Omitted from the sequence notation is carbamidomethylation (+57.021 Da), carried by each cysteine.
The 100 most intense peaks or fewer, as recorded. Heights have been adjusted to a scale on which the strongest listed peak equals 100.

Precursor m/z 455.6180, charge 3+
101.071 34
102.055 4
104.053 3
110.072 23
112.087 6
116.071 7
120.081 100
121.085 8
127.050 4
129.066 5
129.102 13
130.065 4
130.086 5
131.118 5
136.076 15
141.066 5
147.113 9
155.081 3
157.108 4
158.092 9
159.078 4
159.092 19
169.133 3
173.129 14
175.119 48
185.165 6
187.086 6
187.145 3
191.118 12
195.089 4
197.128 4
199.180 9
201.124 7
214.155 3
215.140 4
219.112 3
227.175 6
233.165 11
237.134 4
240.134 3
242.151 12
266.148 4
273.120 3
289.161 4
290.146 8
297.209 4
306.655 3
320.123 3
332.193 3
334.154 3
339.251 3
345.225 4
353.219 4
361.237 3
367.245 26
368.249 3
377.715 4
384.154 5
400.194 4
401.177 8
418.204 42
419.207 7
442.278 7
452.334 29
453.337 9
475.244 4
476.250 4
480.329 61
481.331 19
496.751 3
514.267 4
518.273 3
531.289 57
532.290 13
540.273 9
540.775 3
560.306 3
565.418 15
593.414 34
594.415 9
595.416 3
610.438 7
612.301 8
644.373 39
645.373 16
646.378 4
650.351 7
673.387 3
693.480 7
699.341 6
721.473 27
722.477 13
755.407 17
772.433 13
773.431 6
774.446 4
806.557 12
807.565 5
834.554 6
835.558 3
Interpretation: RPLILQLIQDR [very strong]
Cleavages seen: 8 of 10
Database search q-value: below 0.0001
Order not fixed by the main ion series: R1-L3
Peak assignments: 101.07 Q immonium, 112.09 R-NH3 immonium, 157.11 y1-H2O, 158.09 y1-NH3, 175.12 y1, 199.18 int LI-CO, 214.16 int LQ-CO, 227.18 int LI, 237.13 b2-NH3, 242.15 int LQ, 266.15 y4++, 273.12 y2-NH3, 290.15 y2, 297.21 b5++, 339.25 a3, 361.24 b6++, 367.25 b3, 368.25 b3 isotope, 377.72 y6-H2O++, 400.19 y3-H2O, 401.18 y3-NH3, 418.20 y3, 419.21 y3 isotope, 452.33 a4, 453.34 a4 isotope, 480.33 b4, 481.33 b4 isotope, 514.27 y4-NH3, 531.29 y4, 532.29 y4 isotope, 565.42 a5, 593.41 b5, 594.42 b5 isotope, 595.42 b5 2nd isotope, 644.37 y5, 645.37 y5 isotope, 646.38 y5 2nd isotope, 693.48 a6, 721.47 b6, 722.48 b6 isotope, 755.41 y6-NH3, 772.43 y6, 773.43 y6 isotope, 806.56 a7, 807.57 a7 isotope, 834.55 b7, 835.56 b7 isotope

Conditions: The protease used was trypsin. Fragmentation: HCD.